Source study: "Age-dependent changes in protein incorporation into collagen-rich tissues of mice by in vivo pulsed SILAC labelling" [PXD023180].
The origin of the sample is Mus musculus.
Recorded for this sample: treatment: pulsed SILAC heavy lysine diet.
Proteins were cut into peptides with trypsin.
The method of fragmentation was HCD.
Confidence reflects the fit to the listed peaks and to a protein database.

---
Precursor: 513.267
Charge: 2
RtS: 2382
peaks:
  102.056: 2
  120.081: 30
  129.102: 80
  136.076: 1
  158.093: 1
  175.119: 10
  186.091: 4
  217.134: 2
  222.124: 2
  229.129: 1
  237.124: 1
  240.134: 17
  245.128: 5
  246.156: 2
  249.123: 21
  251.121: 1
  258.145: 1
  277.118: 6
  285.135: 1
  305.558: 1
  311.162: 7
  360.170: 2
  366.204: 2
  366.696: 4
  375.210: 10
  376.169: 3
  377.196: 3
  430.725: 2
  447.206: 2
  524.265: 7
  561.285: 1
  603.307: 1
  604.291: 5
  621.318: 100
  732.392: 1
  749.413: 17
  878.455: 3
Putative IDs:
  FEKPFMAR (confidence 0.99)
Formula: C48H72N12O11S
Calculated mass: 1024.5164 Da
Explained intensity: 74%
Source protein: Lactadherin (Mfge8, P21956)
Residues: 434-441
Cleavage: one end was not made by the enzyme
Order not shown by the fragments: none
Fragment annotation:
102.056: Imm-E
120.081: Imm-F
158.093: y1-17
175.119: y1
217.134: internal PF-28
229.129: y2-17
240.134: internal EK-18
245.128: internal PF
246.156: y2
249.123: a2
258.145: internal EK
277.118: b2
311.162: y5^2
360.170: y3-17
366.696: y6-17^2
375.210: y6^2
376.169: internal PFM
377.196: y3
430.725: y7-18^2
447.206: internal PFMA
524.265: y4
604.291: y5-17
621.318: y5
732.392: y6-17
749.413: y6
878.455: y7